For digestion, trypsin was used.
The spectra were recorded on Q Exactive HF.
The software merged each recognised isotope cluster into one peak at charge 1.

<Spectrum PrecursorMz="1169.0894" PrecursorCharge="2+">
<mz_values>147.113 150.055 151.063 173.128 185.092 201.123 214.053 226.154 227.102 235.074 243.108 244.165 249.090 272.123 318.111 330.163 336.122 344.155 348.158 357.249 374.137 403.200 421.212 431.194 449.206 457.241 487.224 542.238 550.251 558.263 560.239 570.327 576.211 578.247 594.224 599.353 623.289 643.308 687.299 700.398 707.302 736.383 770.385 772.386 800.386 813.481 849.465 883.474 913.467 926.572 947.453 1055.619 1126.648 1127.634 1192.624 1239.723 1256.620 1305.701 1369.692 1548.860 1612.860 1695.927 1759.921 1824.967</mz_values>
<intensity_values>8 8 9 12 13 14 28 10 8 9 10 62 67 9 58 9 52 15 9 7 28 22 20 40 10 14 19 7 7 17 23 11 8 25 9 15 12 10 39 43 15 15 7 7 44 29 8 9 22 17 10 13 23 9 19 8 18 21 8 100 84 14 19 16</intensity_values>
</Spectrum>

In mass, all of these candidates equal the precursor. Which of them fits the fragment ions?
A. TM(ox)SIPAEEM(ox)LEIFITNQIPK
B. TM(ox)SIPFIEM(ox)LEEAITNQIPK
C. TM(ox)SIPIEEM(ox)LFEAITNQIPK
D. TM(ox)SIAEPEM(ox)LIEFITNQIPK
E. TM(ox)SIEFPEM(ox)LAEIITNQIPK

E

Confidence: high
Fragment assignments:
* 147.113 = y1
* 244.165 = y2
* 357.249 = y3
* 599.353 = y5
* 700.398 = y6
* 813.481 = y7
* 926.572 = y8
* 1055.619 = y9
* 1126.648 = y10
* 1239.723 = y11
* 1612.860 = y14
* 1759.921 = y15
* 249.090 = b2
* 336.122 = b3
* 449.206 = b4
* 578.247 = b5
* 226.154 = y2-H2O
* 1548.860 = y14-CH4SO
* 1695.927 = y15-CH4SO
* 1824.967 = y16-CH4SO
* 185.092 = b2-CH4SO
* 272.123 = b3-CH4SO
* 318.111 = b3-H2O
* 431.194 = b4-H2O
* 560.239 = b5-H2O
* 707.302 = b6-H2O
* 421.212 = a4
* 550.251 = a5
* 173.128 = internal SI-CO
* 201.123 = internal SI
* 227.102 = internal PE
* 235.074 = internal M(ox)S
* 243.108 = internal NQ
* 330.163 = internal SIE
* 344.155 = internal TNQ
* 348.158 = internal M(ox)SI
* 374.137 = internal PEM(ox)
* 457.241 = internal ITNQ
* 487.224 = internal PEM(ox)L
* 687.299 = internal PEM(ox)LAE